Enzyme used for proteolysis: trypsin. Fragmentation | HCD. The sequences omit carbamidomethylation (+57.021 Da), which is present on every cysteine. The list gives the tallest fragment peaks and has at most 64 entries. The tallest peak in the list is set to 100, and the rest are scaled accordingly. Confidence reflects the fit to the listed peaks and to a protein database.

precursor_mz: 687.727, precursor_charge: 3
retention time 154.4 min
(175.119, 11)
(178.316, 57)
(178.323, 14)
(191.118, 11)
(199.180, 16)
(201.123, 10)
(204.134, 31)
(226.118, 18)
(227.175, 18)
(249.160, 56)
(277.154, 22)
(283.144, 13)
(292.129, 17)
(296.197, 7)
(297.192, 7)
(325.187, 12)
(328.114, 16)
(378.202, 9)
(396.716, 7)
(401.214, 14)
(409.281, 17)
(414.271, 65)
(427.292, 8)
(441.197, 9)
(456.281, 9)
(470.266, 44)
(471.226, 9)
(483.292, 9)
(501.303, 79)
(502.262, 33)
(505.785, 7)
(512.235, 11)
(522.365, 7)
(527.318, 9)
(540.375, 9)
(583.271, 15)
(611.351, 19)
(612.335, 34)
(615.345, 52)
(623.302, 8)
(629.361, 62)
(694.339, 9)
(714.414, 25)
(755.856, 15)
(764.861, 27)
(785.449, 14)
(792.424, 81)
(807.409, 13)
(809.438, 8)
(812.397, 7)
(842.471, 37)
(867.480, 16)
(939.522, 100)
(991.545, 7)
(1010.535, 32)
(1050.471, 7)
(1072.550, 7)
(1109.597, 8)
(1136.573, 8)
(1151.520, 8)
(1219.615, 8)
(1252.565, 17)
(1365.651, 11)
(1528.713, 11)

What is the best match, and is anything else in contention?
LLLSLPDDLAAPGAVLTPER (confidence 99%)

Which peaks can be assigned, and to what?
y1 at 175.119 | a2 at 199.180 | int. APG at 226.118 | b2 at 227.175 | int. PGAV at 325.187 | int. PDD at 328.114 | y3 at 401.214 | b4-H2O at 409.281 | b4 at 427.292 | int. LPDD at 441.197 | y9++ at 470.266 | y4 at 502.262 | y10++ at 505.785 | int. PDDLA at 512.235 | b5-H2O at 522.365 | b5 at 540.375 | int. PDDLAA at 583.271 | y18+++ at 612.335 | y5 at 615.345 | y6 at 714.414 | y7 at 785.449 | y8 at 842.471 | b8 at 867.480 | y9 at 939.522
Likely interfering peptide: LYTTNFSESELKDLVAFYQSPLGK (4+), giving y2 at 204.134 | b2 at 277.154 | b3 at 378.202 | y4 at 414.271 | y5 at 501.303 | y6 at 629.361 | y7 at 792.424 | y9 at 1010.535 | y10 at 1109.597 | b13 at 1528.713